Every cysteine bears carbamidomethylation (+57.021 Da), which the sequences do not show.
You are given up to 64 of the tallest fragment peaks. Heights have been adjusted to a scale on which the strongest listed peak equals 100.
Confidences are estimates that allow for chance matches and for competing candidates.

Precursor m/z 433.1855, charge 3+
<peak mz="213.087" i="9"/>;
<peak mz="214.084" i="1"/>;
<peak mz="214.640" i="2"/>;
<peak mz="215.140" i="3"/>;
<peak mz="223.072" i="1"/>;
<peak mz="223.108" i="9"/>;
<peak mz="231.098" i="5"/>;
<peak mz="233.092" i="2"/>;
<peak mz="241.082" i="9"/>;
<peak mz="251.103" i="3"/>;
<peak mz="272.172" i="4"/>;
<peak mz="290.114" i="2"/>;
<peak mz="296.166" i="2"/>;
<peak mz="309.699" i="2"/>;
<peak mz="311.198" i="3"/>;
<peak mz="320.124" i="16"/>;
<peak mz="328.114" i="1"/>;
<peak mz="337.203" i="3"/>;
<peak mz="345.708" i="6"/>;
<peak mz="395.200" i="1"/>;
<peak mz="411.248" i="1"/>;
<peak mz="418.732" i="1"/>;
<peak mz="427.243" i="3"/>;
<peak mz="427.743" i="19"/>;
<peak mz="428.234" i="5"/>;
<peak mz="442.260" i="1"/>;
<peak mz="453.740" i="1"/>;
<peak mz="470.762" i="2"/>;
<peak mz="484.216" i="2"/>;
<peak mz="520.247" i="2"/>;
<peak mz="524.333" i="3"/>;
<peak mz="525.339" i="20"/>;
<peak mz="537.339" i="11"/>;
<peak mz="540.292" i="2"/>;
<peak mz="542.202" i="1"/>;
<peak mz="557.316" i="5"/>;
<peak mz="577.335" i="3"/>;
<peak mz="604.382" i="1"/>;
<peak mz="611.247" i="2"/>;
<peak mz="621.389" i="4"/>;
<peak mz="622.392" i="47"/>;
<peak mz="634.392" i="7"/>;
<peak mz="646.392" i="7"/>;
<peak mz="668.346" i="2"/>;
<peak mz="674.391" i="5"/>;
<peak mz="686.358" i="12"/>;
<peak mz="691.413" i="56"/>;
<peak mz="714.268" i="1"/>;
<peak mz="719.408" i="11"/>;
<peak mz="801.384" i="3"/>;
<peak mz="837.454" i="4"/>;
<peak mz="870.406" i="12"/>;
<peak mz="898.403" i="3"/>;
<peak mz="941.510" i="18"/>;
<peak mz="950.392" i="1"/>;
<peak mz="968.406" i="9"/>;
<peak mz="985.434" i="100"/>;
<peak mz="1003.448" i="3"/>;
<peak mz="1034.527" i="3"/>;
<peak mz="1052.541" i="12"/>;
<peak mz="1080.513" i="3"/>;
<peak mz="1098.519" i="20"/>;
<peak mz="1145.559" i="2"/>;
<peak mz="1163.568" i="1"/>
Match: TLDS[+79.9663]DEERPR (confidence 0.98)
Modifications: phosphorylation on S4 | Monoisotopic mass: 1296.5347 Da | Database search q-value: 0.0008 | Protein: HIRA-interacting protein 3 (HIRIP3, Q9BW71) | Position in protein: 527-536 | Taxon: Homo sapiens | Order not shown by the fragments: T1-L2, D3-S4, P9-R10
Interpreted peaks: 214.64 y(3)²⁺; 215.14 b(2); 272.17 y(2); 411.25 y(3)-NH3; 540.29 y(4)-NH3; 557.32 y(4); 668.35 y(5)-H2O; 686.36 y(5); 801.38 y(6); 870.41 y(7)-H3PO4; 985.43 y(8)-H3PO4; 1098.52 y(9)-H3PO4

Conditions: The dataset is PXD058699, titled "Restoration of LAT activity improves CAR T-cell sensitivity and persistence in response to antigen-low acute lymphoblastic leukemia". The specimen is from Homo sapiens. Enzyme used for proteolysis: trypsin. Instrument of acquisition: Q Exactive HF-X. Charge deconvolution was applied to those fragments whose charge was readable.